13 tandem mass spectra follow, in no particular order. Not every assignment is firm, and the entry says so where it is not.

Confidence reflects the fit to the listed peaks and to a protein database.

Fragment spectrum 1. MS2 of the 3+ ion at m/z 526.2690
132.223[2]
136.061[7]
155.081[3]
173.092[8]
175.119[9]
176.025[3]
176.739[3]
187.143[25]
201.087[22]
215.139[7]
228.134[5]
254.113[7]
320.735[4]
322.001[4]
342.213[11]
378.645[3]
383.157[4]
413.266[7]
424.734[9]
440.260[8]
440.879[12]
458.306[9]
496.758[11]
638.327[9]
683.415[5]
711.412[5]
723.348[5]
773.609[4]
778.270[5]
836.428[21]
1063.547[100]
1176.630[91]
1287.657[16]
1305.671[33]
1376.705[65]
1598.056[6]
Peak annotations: 175.119 [y1 +R] | 458.306 [y4 +GIL] | 683.415 [y6 +PQ] | 342.213 [y6++] | 496.758 [y9++ +AE(na)S] | 1063.547 [y10 +A] | 1176.630 [y11 +L] | 1305.671 [y12 +E] | 1376.705 [y13 +A] | 201.087 [b2 +EA] | 1287.657 [y12-H2O] | 254.113 [b3-H2O] | 383.157 [b4-H2O] | 173.092 [a2]
Match: EAAELAAESPQGILR + a sodium ion in place of a proton (+21.982 Da) (site open), probability 90%

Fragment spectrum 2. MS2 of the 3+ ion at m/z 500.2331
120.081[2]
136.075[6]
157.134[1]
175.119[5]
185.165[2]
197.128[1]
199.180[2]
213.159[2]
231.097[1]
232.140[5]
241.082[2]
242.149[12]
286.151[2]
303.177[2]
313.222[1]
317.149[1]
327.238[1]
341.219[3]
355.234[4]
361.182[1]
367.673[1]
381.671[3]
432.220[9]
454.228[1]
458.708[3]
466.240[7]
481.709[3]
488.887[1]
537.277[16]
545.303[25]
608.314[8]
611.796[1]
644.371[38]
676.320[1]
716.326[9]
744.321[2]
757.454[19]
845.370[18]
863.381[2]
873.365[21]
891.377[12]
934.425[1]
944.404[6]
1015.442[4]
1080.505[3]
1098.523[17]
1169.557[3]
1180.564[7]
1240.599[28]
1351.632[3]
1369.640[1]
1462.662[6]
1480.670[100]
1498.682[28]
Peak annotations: 175.119 [y1 +R] | 303.177 [y2 +Q] | 466.240 [y3 +Y] | 537.277 [y4 +A] | 608.314 [y5 +A] | 1098.523 [y9] | 1169.557 [y10 +A] | 1240.599 [y11 +A] | 1369.640 [y12 +E] | 891.377 [b8] | 286.151 [y2-NH3] | 1080.505 [y9-H2O] | 611.796 [y11-H2O++] | 1351.632 [y12-H2O] | 676.320 [y12-H2O++] | 241.082 [b2-H2O] | 873.365 [b8-H2O] | 944.404 [b9-H2O] | 1015.442 [b10-H2O] | 231.097 [a2] | 863.381 [a8] | 1498.682 [parent] | 136.075 [imm(Y)]
Match: EEAAPLIEAAYQR with a calcium ion in place of two protons (+37.947 Da) (unlocalised), probability 90%

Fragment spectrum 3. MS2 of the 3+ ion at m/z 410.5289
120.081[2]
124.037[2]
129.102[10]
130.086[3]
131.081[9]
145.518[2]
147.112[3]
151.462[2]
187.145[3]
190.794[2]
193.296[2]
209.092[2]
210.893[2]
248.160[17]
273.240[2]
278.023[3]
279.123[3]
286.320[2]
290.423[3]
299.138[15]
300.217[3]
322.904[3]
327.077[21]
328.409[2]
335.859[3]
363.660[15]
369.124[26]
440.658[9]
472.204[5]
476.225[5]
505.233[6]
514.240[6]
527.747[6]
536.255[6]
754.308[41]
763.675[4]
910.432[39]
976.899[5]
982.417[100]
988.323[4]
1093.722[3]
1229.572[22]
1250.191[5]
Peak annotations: no assignments
Match: no reliable match

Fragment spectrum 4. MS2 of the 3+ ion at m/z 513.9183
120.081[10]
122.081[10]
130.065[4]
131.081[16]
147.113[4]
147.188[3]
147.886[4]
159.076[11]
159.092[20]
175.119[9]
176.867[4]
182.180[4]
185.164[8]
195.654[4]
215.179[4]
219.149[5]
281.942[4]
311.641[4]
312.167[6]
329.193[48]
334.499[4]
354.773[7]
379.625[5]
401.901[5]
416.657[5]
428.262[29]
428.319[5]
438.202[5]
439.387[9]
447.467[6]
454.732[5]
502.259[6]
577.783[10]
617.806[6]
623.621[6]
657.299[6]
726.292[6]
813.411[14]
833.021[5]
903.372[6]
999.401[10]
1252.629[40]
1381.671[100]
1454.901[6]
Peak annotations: 175.119 [y1 +R] | 329.193 [y3 +PG] | 428.262 [y4 +V] | 1252.629 [y11] | 1381.671 [y12 +E] | 159.076 [b2 +SA] | 726.292 [b7] | 999.401 [b9 +WS] | 312.167 [y3-NH3] | 131.081 [a2] | 159.092 [imm(W)]
Match: SAEVSTEWSIVPGR with a sodium ion in place of a proton (+21.982 Da) (unlocalised), probability 90%

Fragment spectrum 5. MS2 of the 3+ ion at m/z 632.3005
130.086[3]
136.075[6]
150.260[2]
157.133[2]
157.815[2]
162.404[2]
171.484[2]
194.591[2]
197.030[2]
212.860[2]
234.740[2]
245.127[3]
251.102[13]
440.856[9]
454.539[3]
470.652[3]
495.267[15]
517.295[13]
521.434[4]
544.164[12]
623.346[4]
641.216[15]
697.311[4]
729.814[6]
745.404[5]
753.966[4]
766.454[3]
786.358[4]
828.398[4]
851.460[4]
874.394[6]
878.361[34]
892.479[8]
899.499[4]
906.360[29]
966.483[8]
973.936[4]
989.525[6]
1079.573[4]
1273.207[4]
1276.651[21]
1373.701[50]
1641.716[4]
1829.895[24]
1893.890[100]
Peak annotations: 517.295 [y5] | 745.404 [y7 +ID] | 892.479 [y8 +F] | 989.525 [y9 +P] | 495.267 [y9++] | 544.164 [b4] | 641.216 [b5 +P] | 906.360 [b8 +PPA] | 130.086 [y1-NH3] | 878.361 [a8] | 136.075 [imm(Y)]
Match: DYQDPPPAPFIDGAELK and a sodium ion in place of a proton (+21.982 Da), position not fixed by the fragments, probability 40%

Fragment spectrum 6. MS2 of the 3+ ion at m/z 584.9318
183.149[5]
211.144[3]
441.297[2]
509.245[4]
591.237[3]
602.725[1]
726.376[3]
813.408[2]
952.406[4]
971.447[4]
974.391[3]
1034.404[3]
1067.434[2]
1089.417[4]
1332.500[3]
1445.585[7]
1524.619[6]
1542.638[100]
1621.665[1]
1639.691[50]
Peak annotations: 509.245 [y4] | 952.406 [y9] | 1089.417 [y10 +D(na)] | 602.725 [y11++ +D] | 1332.500 [y12 +Q] | 1445.585 [y13 +L] | 1542.638 [y14 +P] | 1639.691 [y15 +P] | 211.144 [b2 +LP] | 1524.619 [y14-H2O] | 1621.665 [y15-H2O] | 183.149 [a2] | 591.237 [internal PLQDD(na)]
Match: LPPLQDDGPSSDNYGR + a sodium ion in place of a proton (+21.982 Da) (site open), probability 90%

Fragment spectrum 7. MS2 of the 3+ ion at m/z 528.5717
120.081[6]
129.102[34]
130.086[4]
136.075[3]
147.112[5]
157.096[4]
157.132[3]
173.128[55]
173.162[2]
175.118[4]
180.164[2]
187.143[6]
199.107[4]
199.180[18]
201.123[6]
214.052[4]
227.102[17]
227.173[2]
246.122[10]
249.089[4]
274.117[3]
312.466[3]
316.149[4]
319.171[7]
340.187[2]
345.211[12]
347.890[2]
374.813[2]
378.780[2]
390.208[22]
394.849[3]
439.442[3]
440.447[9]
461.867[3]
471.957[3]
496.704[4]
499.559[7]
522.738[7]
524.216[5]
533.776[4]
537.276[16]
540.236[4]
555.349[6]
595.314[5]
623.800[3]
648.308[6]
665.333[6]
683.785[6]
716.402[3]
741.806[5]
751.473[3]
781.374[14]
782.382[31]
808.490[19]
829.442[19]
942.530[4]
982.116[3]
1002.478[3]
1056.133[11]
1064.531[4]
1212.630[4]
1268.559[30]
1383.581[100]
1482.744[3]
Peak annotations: 175.118 [y1 +R] | 319.171 [y3 +SG] | 390.208 [y4 +A] | 537.276 [y5 +F] | 665.333 [y6 +Q] | 522.738 [y9++ +IED(na)] | 1268.559 [y11 +SH] | 1383.581 [y12 +D] | 461.867 [y12+++] | 499.559 [y13+++ +L] | 201.123 [b2 +SL] | 316.149 [b3 +D] | 540.236 [b5 +SH] | 524.216 [b9++] | 648.308 [y6-NH3] | 683.785 [y12-NH3++] | 173.128 [a2] | 120.081 [imm(F)]
Match: SLDSHIEDQFASGR + a sodium ion in place of a proton (+21.982 Da) (site open), probability 90%

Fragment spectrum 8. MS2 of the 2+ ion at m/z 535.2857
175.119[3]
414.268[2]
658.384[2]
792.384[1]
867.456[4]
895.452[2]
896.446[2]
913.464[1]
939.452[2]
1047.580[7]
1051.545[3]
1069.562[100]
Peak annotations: 175.119 [y1 +R] | 658.384 [y6] | 895.452 [b8] | 792.384 [y7-NH3] | 939.452 [y8-NH3] | 867.456 [a8] | 1069.562 [parent]
Match: IFEGEALLR and a sodium ion in place of a proton (+21.982 Da), position not fixed by the fragments, probability 40%

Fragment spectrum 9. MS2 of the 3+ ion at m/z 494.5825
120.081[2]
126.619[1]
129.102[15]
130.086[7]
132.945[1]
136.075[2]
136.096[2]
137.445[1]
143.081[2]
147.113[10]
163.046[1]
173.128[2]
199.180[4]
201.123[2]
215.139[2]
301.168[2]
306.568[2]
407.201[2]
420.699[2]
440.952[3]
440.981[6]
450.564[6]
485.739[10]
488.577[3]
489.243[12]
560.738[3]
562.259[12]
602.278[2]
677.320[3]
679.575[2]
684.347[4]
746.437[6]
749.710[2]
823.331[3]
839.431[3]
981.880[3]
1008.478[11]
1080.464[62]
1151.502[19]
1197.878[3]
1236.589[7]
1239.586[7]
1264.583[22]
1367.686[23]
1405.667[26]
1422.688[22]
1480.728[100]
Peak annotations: no assignments
Match: no reliable match

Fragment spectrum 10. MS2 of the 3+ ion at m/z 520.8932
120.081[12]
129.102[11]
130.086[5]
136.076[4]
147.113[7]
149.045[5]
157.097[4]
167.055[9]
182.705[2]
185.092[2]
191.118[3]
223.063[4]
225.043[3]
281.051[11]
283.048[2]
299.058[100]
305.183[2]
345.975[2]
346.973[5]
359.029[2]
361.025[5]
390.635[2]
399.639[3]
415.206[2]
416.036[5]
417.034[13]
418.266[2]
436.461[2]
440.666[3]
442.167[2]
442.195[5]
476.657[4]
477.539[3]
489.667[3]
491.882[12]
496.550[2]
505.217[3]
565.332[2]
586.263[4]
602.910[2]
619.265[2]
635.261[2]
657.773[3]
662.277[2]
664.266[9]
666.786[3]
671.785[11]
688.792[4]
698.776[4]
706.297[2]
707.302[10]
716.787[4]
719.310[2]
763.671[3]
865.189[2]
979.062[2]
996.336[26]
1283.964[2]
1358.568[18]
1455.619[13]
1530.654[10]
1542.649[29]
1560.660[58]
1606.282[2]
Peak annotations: 147.113 [y1 +K] | 305.183 [y3 +AS] | 418.266 [y4 +L] | 565.332 [y5 +F] | 688.792 [y11++] | 491.882 [y12+++ +P] | 185.092 [b2 +SP] | 390.635 [b6++] | 996.336 [b8 +TD] | 664.266 [b11++ +FLA] | 129.102 [y1-H2O] | 130.086 [y1-NH3] | 1358.568 [y11-H2O] | 1455.619 [y12-H2O] | 489.667 [b8-H2O++] | 698.776 [b12-H2O++] | 157.097 [a2] | 1560.660 [parent] | 120.081 [imm(F)] | 136.076 [imm(Y)]
Match: SPYQEHTDFLASK with a calcium ion in place of two protons (+37.947 Da) (unlocalised), probability 90%

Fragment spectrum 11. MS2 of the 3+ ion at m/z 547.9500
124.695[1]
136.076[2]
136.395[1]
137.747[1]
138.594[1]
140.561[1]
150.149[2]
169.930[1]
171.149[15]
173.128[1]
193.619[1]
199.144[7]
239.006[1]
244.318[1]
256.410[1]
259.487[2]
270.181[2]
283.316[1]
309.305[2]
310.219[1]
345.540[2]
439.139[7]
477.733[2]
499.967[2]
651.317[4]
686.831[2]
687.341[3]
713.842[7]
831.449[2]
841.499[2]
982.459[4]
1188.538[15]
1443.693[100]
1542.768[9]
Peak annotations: 831.449 [y8] | 1188.538 [y11 +GYD(na)] | 651.317 [y12++ +L] | 686.831 [y13++ +A] | 1443.693 [y14 +A] | 1542.768 [y15 +V] | 199.144 [b2 +VV] | 270.181 [b3 +A] | 982.459 [b10] | 713.842 [y14-NH3++] | 171.149 [a2] | 136.076 [imm(Y)]
Match: VVAALGYDNGIFAPGR and a sodium ion in place of a proton (+21.982 Da), position not fixed by the fragments, probability 40%

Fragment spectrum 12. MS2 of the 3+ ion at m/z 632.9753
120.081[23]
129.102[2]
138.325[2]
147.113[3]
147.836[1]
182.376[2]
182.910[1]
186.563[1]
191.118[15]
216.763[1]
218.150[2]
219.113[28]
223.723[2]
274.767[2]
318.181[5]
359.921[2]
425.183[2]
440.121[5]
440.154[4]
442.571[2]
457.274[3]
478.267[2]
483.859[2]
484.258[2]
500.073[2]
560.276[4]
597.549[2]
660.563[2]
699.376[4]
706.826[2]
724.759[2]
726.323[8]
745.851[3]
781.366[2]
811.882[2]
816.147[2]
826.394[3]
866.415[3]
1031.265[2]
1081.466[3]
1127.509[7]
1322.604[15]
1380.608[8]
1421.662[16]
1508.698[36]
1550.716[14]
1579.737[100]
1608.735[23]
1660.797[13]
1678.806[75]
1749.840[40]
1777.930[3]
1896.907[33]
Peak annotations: 147.113 [y1 +K] | 218.150 [y2 +A] | 457.274 [y5 +PAA] | 699.376 [y9] | 1081.466 [y13] | 1322.604 [y16 +AAV] | 1421.662 [y17 +V] | 1508.698 [y18 +S] | 1579.737 [y19 +A] | 1678.806 [y20 +V] | 560.276 [y20+++] | 1749.840 [y21 +A] | 219.113 [b2 +FA] | 318.181 [b3 +V] | 1127.509 [b12] | 1608.735 [b19] | 129.102 [y1-H2O] | 745.851 [y18-H2O++] | 781.366 [y19-H2O++] | 1660.797 [y20-H2O] | 866.415 [y21-H2O++] | 191.118 [a2] | 1896.907 [parent] | 120.081 [imm(F)]
Match: FAVASVAAVSADAGGGAPAAAK with a calcium ion in place of two protons (+37.947 Da) (unlocalised), probability 90%

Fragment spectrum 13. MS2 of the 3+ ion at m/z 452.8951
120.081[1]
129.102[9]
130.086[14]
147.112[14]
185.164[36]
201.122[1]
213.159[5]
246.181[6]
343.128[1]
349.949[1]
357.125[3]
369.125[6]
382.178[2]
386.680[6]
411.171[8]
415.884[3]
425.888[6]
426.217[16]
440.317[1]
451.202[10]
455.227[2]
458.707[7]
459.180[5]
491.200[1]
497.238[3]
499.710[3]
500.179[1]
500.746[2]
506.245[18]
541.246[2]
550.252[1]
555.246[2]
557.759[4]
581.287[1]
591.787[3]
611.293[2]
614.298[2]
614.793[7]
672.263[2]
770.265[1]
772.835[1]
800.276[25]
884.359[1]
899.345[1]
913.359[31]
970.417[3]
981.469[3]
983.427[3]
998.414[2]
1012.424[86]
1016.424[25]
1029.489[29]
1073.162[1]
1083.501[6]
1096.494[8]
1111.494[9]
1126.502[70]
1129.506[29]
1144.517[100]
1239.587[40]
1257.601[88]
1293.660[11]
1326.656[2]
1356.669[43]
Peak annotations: 147.112 [y1 +K] | 246.181 [y2 +V] | 458.707 [y8++] | 1029.489 [y9 +L] | 1144.517 [y10 +D] | 382.178 [y10+++] | 1257.601 [y11 +I] | 213.159 [b2 +VI] | 1012.424 [b9] | 1111.494 [b10 +V] | 129.102 [y1-H2O] | 130.086 [y1-NH3] | 506.245 [y9-H2O++] | 1126.502 [y10-H2O] | 1239.587 [y11-H2O] | 185.164 [a2] | 1083.501 [a10] | 1356.669 [parent] | 120.081 [imm(F)]
Match: VIDLFSSPDVVK and a calcium ion in place of two protons (+37.947 Da), position not fixed by the fragments, probability 90%

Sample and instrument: Derived from Arabidopsis thaliana. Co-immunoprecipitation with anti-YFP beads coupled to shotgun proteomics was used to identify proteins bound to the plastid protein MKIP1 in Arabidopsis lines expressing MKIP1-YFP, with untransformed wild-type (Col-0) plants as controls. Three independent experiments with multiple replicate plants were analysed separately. Digested with trypsin. The mass spectrometer was Q Exactive. Processing: isotope clusters collapsed and converted to charge 1; other peaks left as measured.